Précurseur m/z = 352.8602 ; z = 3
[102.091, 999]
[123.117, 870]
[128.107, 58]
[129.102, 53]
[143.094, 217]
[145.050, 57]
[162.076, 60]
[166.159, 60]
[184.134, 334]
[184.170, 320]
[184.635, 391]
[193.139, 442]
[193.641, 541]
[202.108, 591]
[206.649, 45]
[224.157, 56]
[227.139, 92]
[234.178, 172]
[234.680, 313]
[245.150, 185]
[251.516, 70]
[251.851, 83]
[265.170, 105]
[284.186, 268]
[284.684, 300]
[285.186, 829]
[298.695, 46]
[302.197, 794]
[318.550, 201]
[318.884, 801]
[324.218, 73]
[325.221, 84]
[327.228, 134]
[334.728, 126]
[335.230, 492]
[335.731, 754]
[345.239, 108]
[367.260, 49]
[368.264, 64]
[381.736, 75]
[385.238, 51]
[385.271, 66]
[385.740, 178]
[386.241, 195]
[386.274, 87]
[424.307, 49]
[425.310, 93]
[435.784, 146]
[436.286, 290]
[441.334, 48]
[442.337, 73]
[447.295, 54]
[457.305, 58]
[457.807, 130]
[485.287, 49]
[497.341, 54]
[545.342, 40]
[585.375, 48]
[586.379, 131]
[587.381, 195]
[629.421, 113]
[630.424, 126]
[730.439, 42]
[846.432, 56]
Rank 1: LPDADKERL
How sure: tentative, 45%
Peak annotations: y4 (545.342); y7 (846.432)

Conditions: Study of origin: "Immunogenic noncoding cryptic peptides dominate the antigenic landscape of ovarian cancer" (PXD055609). Source organism: Homo sapiens. Experimental condition: clinical group: metastatic ovarian cancer; extract: HLA class I immunopeptidome. Keep in mind that nobody digested this sample with a protease before measuring it. Acquired on Orbitrap Eclipse with HCD.